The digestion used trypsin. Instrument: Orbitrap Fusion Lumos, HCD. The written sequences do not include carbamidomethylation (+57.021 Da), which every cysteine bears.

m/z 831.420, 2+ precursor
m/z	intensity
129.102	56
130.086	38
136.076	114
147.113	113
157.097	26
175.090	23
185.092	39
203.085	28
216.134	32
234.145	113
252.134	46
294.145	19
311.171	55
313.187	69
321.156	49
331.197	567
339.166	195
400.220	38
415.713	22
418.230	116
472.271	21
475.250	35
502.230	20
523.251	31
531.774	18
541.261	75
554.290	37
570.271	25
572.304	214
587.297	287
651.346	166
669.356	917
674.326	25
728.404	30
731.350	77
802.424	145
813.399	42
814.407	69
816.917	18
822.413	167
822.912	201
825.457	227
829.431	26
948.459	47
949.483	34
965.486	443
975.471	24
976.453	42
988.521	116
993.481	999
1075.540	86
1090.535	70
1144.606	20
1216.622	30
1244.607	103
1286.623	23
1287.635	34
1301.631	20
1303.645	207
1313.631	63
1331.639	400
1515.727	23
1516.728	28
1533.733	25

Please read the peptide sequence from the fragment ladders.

Neutral mass 1660.825 Da (precursor m/z 831.420, 2+).

y ladder (C-terminus first), start = water + proton (19.018):
y1 147.113: +128.095 = K
y2 234.145: +87.032 = S
y3 331.197: +97.052 = P
y4 418.230: +87.033 = S
y5 475.250: +57.020 = G
y6 572.304: +97.054 = P
y7 669.356: +97.052 = P
y ion 1075.540: +406.184 = a stretch that the mass alone does not identify
y ion 1303.645: +228.105 = a gap (could be D + L/I, or E + V, or M + P, or N + N, in either order)
Subtract the last y ion from the whole peptide (MH+): 358.19 = a stretch that the mass alone does not identify

Reading the b ions from the N-terminus, with a proton (1.007) as the start:
b ion 472.271: +471.264 = a stretch that the mass alone does not identify
b ion 587.297: +115.026 = D
b ion 674.326: +87.029 = S
b ion 731.350: +57.024 = G
b ion 993.481: +262.131 = a gap (could be V + Y, in either order)
b ion 1090.535: +97.054 = P
b ion 1244.607: +154.072 = a gap (could be G + P, in either order)
b ion 1331.639: +87.032 = S
b ion 1515.727: +184.088 = a gap (could be P + S, in either order)
Taking water and the last b ion from MH+ leaves 128.10 = K

Across the two ladders, b 472.271 to the complement of y 1303.645: 113.08 = L/I

So far the sequence reads {358.19}LDSG{262.131}PPGSPSK, with masses in place of the unread parts. I and L are not distinguished.

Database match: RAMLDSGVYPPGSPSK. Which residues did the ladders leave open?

- RAM: calculated 358.179, observed 358.19
- VY: calculated 262.132, observed 262.131
The peptide's calculated mass is 1660.824 Da.

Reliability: near certain, 99%
Peak labels: 129.102: y1-H2O, 130.086: y1-NH3, 136.076: Y immonium, 147.113: y1, 157.097: int(GV), 175.090: int(AM-CO), 185.092: int(SP), 203.085: int(AM), 216.134: y2-H2O, 234.145: y2, 252.134: int(PPG), 313.187: y3-H2O, 331.197: y3, 339.166: int(PPGS), 400.220: y4-H2O, 415.713: b8++, 418.230: y4, 472.271: b4, 475.250: y5, 523.251: int(PPGSPS), 554.290: y6-H2O, 570.271: b5-NH3, 572.304: y6, 587.297: b5, 651.346: y7-H2O, 669.356: y7, 674.326: b6, 731.350: b7, 813.399: b8-NH3, 814.407: y8-H2O, 822.413: precursor-H2O++, 822.912: precursor-NH3++, 965.486: a9, 975.471: b9-H2O, 976.453: b9-NH3, 993.481: b9, 1075.540: y11, 1090.535: b10, 1244.607: b12, 1286.623: y13-NH3, 1287.635: y13-NH3 iso1, 1303.645: y13, 1313.631: b13-H2O, 1331.639: b13, 1515.727: b15, 1516.728: b15 iso1